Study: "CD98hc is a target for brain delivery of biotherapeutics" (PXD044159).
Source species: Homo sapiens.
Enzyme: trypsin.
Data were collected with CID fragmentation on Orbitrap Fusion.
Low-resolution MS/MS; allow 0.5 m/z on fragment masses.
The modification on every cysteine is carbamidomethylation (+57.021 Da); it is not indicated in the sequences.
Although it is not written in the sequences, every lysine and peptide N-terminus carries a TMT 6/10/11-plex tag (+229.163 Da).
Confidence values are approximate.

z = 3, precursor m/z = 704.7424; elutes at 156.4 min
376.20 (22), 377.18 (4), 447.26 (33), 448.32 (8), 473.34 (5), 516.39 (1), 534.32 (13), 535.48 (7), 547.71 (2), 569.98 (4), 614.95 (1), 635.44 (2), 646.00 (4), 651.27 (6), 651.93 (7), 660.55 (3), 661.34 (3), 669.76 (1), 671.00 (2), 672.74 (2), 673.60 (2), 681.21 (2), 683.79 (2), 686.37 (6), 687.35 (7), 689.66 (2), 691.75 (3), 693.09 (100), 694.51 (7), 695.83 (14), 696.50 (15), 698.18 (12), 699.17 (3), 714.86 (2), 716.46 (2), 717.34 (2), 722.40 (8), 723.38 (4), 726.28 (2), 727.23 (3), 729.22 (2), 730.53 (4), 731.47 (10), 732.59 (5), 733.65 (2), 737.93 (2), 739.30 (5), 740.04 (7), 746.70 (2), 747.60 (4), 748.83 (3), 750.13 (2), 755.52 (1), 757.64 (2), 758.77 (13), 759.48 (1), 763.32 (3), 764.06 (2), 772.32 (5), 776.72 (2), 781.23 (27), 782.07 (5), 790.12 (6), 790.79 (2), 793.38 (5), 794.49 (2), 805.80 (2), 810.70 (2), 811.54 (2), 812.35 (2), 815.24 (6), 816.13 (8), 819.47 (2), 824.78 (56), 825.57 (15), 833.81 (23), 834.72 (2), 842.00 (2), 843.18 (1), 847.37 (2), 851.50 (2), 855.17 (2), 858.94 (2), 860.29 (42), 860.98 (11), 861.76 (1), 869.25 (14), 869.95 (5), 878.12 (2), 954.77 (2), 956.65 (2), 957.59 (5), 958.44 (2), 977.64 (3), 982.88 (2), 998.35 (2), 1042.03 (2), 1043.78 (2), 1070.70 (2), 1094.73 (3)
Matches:
1. LFQIPQISYASTSAK	90%
Modifications: only the fixed ones
Formula: C92[13C]8H160N20[15N]2O27
Calculated mass: 2111.2032 Da
Error: +1.0 ppm
Bonds covered: 7 of 14
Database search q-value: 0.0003
Residues the ladder does not order: L1-I4, P5-Y9
Fragment assignments: 824.78 b13-H2O^2+, 860.29 b14-H2O^2+, 447.26 y2, 833.81 b13^2+, 376.20 y1, 695.83 b10^2+, 869.25 b14^2+, 534.32 y3, 731.47 b4, 722.40 y5, 448.32 y2 M+1, 732.59 b4 M+1, 793.38 y6, 377.18 y1 M+1, 723.38 y5 M+1, 635.44 y4, 794.49 y6 M+1